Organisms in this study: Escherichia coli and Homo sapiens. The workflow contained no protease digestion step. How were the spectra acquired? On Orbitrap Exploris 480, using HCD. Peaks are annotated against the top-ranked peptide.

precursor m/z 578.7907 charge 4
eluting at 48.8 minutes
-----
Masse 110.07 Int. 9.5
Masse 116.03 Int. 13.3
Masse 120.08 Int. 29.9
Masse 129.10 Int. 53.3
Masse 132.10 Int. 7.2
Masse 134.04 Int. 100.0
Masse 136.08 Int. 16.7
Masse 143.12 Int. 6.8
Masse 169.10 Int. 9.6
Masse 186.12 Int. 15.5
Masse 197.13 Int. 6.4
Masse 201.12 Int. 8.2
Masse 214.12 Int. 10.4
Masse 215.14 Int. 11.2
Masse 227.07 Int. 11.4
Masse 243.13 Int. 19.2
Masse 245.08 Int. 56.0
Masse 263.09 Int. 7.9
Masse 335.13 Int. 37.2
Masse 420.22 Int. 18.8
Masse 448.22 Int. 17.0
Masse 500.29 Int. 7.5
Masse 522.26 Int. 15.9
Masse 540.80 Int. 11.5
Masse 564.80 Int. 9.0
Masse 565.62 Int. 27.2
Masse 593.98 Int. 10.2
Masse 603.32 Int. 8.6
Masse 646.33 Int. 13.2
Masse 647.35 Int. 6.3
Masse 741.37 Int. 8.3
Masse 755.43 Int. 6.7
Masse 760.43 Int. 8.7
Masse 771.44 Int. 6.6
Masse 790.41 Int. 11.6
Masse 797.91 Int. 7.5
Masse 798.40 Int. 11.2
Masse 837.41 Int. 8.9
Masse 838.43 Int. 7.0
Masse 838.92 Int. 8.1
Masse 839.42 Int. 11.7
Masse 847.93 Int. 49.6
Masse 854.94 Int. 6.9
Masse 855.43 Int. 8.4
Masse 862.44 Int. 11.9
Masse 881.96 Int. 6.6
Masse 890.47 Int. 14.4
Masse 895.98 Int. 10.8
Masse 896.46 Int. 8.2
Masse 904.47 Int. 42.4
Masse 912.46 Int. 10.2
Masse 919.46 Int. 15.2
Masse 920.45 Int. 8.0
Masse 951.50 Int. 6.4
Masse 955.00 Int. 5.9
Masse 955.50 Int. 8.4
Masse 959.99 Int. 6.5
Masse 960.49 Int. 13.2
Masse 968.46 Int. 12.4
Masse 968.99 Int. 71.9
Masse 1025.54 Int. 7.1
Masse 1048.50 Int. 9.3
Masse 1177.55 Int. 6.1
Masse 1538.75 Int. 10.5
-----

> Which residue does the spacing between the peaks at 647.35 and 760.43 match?
Difference 113.08, in line with leucine or isoleucine (L/I) (residue mass 113.08).

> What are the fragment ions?
134.04: y1, 263.09: y2, 214.12: b2, 500.29: b5, 647.35: b6, 760.43: b7, 790.41: b13²⁺, 847.93: b14²⁺, 565.62: b14³⁺, 904.47: b15²⁺, 603.32: b15³⁺, 968.99: b16²⁺, 646.33: b16³⁺, 1025.54: b17²⁺, 116.03: y1-H2O, 245.08: y2-H2O, 838.92: b14-H2O²⁺, 839.42: b14-NH3²⁺, 959.99: b16-H2O²⁺, 960.49: b16-NH3²⁺, 186.12: a2, 215.14: internal LE-CO, 243.13: internal LE, 120.08: imm(F), 136.08: imm(Y)

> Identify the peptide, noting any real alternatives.
1. VNGKTFLEKRYNEDLELED: 0.99